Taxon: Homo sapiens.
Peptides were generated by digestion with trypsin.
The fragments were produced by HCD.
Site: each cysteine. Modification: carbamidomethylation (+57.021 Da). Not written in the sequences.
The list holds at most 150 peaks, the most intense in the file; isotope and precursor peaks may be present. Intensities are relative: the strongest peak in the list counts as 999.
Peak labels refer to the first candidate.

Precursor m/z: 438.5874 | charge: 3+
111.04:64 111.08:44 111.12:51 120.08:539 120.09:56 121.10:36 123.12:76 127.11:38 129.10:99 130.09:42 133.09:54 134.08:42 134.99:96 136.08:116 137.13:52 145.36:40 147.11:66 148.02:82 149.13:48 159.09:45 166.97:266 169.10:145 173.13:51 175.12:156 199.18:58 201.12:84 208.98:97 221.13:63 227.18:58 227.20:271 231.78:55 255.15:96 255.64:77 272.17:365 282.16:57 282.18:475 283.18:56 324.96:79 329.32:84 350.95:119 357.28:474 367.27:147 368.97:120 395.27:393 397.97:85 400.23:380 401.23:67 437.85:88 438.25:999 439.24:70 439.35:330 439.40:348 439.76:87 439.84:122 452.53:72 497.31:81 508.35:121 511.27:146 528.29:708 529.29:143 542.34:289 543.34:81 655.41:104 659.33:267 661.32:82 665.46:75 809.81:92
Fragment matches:
y1 175.12
y2 272.17
y3 400.23
y4 528.29
y5 659.33
b3 282.18
b4 395.27
b5 508.35
b6 655.41
y2-NH3 255.15
y4-NH3 511.27
a4 367.27
internal-PA 169.10
Imm-F 120.08
b3+i 283.18
y3+i 401.23
y4+i 529.29
Plausible peptides:
  LPALLFMQQPR | 0.99
Molecular formula: C61H100N16O14S
Calculated mass: 1312.7326 Da
Backbone bonds with an ion: 8 of 10
Measured neutral mass: 1312.740 Da